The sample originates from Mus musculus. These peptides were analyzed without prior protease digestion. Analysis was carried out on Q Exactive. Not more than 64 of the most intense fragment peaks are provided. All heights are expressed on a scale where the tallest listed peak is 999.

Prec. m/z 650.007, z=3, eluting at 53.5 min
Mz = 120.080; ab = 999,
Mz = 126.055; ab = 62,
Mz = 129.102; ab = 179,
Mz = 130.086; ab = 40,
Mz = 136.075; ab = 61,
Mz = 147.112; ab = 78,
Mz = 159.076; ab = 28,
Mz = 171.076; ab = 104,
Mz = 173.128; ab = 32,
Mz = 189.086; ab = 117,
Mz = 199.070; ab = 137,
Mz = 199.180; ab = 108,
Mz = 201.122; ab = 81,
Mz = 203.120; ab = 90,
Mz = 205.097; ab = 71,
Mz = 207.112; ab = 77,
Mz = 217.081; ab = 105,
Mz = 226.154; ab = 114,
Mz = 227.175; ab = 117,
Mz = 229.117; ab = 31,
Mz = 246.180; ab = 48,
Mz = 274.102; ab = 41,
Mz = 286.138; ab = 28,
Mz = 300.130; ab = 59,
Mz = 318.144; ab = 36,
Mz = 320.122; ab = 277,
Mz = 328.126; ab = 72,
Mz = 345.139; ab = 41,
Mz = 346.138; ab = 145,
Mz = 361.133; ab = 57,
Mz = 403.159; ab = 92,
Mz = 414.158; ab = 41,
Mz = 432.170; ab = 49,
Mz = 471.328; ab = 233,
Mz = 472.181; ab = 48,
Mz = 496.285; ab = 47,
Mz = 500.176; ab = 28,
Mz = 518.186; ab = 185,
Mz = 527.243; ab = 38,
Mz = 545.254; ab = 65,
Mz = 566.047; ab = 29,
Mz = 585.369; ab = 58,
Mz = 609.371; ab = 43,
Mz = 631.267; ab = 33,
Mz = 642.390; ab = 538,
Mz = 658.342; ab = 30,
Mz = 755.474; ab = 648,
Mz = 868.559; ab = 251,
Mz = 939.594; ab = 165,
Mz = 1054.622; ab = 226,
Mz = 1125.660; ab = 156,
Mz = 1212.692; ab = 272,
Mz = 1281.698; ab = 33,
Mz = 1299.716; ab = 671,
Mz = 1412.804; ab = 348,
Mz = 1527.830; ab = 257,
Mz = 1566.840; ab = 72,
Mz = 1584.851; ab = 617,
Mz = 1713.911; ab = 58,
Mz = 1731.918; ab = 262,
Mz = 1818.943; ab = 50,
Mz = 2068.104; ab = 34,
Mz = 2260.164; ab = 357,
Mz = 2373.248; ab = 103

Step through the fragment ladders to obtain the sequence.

The neutral mass is 1946.999 Da for the 3+ precursor at m/z 650.007.

y series | from C-terminus | start H2O + H+ (19.018):
y1 147.112: +128.094 = K
y2 246.180: +99.068 = V
y4 471.328: +225.148 = a gap that fits K + P (order open)
y5 585.369: +114.041 = N
y6 642.390: +57.021 = G
y7 755.474: +113.084 = L/I
y8 868.559: +113.085 = L/I
y9 939.594: +71.035 = A
y10 1054.622: +115.028 = D
y11 1125.660: +71.038 = A
y12 1212.692: +87.032 = S
y13 1299.716: +87.024 = S
y14 1412.804: +113.088 = L/I
y15 1527.830: +115.026 = D
y16 1584.851: +57.021 = G
y17 1731.918: +147.067 = F
y18 1818.943: +87.025 = S
Between the last y ion and the whole peptide (MH+): 129.06 = E

These steps get as far as ESFGDLSSADALLGN[gap 225.148]VK, leaving the gaps open. Mass does not tell L from I, so L stands for either.

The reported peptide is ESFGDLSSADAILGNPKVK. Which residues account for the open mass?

PK weighs 225.148, for the gap of 225.148.
The whole peptide comes to 1946.995 Da, against 1946.999 measured.

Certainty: high
Peak assignments: Imm-F = 120.080; y1-H2O = 129.102; y1-NH3 = 130.086; y1 = 147.112; int(SA) = 159.076; int(LS-CO) = 173.128; a2 = 189.086; b2-H2O = 199.070; int(IL-CO) = 199.180; int(LS) = 201.122; int(FG) = 205.097; b2 = 217.081; int(PK) = 226.154; int(IL) = 227.175; int(DL) = 229.117; y2 = 246.180; int(SAD) = 274.102; int(GDL) = 286.138; int(FGD) = 320.122; int(SADA) = 345.139; b3-H2O = 346.138; int(SSAD) = 361.133; b4-H2O = 403.159; y4 = 471.328; b5-H2O = 518.186; y5 = 585.369; b6-H2O = 631.267; y6 = 642.390; y7 = 755.474; y8 = 868.559; y9 = 939.594; y10 = 1054.622; y11 = 1125.660; y12 = 1212.692; y13-H2O = 1281.698; y13 = 1299.716; y14 = 1412.804; y15 = 1527.830; y16-H2O = 1566.840; y16 = 1584.851; y17-H2O = 1713.911; y17 = 1731.918; y18 = 1818.943